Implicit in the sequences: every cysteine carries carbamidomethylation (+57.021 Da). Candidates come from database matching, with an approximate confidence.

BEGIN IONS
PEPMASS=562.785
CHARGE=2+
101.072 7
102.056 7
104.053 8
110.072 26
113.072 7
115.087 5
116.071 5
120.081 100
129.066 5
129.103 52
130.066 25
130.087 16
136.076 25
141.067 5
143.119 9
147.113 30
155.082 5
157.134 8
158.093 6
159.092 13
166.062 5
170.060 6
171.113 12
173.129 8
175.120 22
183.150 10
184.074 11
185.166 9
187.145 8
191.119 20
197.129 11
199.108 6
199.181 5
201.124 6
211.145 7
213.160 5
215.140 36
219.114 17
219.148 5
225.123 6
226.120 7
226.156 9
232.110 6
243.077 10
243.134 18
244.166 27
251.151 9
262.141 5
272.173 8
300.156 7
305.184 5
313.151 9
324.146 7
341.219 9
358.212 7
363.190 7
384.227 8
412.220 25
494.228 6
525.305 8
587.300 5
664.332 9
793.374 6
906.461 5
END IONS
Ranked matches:
* FAIEGIMTDK (confidence 99%)
Mods: none
Molecular formula: C50H81N11O16S
Intensity explained: 37%
Bond coverage: 7 of 9
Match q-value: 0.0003
From protein: Ubiquitin conjugation factor E4 (NCU03357, V5IN07)
Location: 596-605
Assignments:
mz,ion
102.056,immonium E
104.053,immonium M
120.081,immonium F
129.103,y1-H2O+
130.087,y1-NH3+
147.113,y1+
191.119,a2+
219.114,b2+
262.141,y2+
300.156,int. IEG
363.190,y3+
494.228,y4+
664.332,y6+
793.374,y7+
906.461,y8+

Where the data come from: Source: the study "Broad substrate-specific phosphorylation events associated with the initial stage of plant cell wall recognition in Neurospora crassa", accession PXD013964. Sample from Neurospora crassa. Sample details: strain: FGSC 2489; genotype: wild type; medium: Vogel's salts, pre-grown on 2% sucrose; treatment: D-xylose; dose: 2 mM; time: 2 minute. Digestion of the proteins employed trypsin. Spectra from Q Exactive.